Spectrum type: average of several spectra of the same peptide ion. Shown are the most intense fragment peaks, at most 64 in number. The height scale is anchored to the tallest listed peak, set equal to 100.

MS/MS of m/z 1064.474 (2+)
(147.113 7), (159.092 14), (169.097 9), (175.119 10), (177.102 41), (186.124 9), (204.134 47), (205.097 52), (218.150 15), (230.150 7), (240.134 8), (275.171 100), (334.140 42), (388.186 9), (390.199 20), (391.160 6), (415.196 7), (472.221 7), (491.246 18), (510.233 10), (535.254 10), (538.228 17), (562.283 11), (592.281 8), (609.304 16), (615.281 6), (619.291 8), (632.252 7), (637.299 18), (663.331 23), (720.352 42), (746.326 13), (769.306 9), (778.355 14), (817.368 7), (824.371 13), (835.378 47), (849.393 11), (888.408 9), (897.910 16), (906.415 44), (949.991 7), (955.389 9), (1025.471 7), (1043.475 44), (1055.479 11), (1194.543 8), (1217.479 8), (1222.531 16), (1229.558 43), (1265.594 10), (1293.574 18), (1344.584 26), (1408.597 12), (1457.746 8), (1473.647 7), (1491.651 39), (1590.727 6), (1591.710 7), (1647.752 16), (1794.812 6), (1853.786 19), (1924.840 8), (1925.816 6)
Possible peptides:
  GFEFGVFDWHANGTATDAK(cm) - 0.98
Molecular formula: C97H130N24O31
Monoisotopic mass: 2126.9334 Da
Order not shown by the fragments: G1-F2, N12-K19
Interpreted peaks:
(147.113 7) = ?, (159.092 14) = imm W, (169.097 9) = ?, (175.119 10) = ?, (177.102 41) = a2, (186.124 9) = ?, (204.134 47) = ?, (205.097 52) = b2, (218.150 15) = ?, (230.150 7) = ?, (240.134 8) = ?, (275.171 100) = ?, (334.140 42) = b3, (388.186 9) = ?, (390.199 20) = ?, (391.160 6) = ?, (415.196 7) = ?, (472.221 7) = ?, (491.246 18) = ?, (510.233 10) = a5, (535.254 10) = ?, (538.228 17) = b5, (562.283 11) = ?, (592.281 8) = ?, (609.304 16) = a6, (615.281 6) = y11++, (619.291 8) = b6-H2O, (632.252 7) = ?, (637.299 18) = b6, (663.331 23) = ?, (720.352 42) = ?, (746.326 13) = y13++, (769.306 9) = ?, (778.355 14) = ?, (817.368 7) = y8-H2O, (824.371 13) = y15++, (835.378 47) = y8, (849.393 11) = ?, (888.408 9) = y9-H2O, (897.910 16) = y16++, (906.415 44) = y9, (949.991 7) = ?, (955.389 9) = ?, (1025.471 7) = y10-H2O, (1043.475 44) = y10, (1055.479 11) = precursor-H2O++, (1194.543 8) = a10, (1217.479 8) = ?, (1222.531 16) = b10, (1229.558 43) = y11, (1265.594 10) = ?, (1293.574 18) = b11, (1344.584 26) = y12, (1408.597 12) = ?, (1457.746 8) = ?, (1473.647 7) = y13-H2O, (1491.651 39) = y13, (1590.727 6) = y14, (1591.710 7) = y14 isotope, (1647.752 16) = y15, (1794.812 6) = y16, (1853.786 19) = ?, (1924.840 8) = ?, (1925.816 6) = ?

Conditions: The sample derives from Escherichia coli. Fragmentation method: HCD.